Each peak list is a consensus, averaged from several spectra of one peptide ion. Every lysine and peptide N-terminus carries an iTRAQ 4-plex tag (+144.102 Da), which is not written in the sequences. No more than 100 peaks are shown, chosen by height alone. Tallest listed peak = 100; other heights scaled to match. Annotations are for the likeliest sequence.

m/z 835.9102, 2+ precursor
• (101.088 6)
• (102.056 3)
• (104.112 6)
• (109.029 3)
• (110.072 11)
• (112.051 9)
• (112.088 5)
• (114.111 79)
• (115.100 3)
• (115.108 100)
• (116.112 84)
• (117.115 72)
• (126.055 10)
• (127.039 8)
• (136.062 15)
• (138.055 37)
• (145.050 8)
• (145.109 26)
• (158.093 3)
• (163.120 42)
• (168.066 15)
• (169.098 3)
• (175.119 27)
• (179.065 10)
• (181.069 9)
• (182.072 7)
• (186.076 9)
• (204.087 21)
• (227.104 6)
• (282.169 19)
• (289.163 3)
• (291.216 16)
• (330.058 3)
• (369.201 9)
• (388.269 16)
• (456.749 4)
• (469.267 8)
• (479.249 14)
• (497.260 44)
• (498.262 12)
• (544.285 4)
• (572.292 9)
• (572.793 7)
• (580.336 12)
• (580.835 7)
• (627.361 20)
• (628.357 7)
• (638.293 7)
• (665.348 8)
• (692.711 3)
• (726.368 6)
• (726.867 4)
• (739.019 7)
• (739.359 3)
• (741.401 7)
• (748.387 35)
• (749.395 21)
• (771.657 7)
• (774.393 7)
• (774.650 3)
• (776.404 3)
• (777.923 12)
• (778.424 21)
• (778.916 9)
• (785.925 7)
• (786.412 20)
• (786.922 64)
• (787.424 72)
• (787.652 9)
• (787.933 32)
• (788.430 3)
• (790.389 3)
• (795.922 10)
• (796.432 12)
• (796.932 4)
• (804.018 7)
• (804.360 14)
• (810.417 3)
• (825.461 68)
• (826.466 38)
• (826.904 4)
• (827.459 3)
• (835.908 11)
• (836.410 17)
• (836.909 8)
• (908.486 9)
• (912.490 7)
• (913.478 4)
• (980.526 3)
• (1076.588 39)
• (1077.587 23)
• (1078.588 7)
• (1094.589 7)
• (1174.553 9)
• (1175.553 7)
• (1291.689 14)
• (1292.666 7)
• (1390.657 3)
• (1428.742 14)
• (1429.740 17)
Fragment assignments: H immonium 110.072; R-17 immonium 112.088; tag reporter 114.111; tag reporter 115.108; tag reporter 116.112; tag reporter 117.115; tag ion 145.109; y1-17 158.093; y1 175.119; b1 282.169; y2 289.163; b2 369.201; a3 469.267; b3-18 479.249; b3 497.260; b3 13C 498.262; y5 627.361; y5 13C 628.357; b5 665.348; b6-98 748.387; b6-98 13C 749.395; prec-98^2+ 786.922; prec-98^2+ 13C 787.424; prec-98^2+ 13C2 787.933; prec-98^2+ 13C3 788.430; y7 825.461; y7 13C 826.466; prec-18^2+ 826.904; y7 13C2 827.459; prec^2+ 835.908; prec^2+ 13C 836.410; prec^2+ 13C2 836.909; y10-98 1076.588; y10-98 13C 1077.587; y10-98 13C2 1078.588; y12-98 1291.689
Candidate: HSQPAT[+79.9663]PTPLQNR [secure, 99%]
Mods: phosphorylation on T6
Theoretical neutral mass: 1669.8059 Da
Share of listed intensity explained: 63%
Backbone bonds with an ion: 8 of 12
Protein's organism: Mus musculus
Stretches of unproven order: P4-A5, P7-T8, P9-Q11

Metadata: The sample was taken from Mus musculus. Precursors were fragmented using HCD.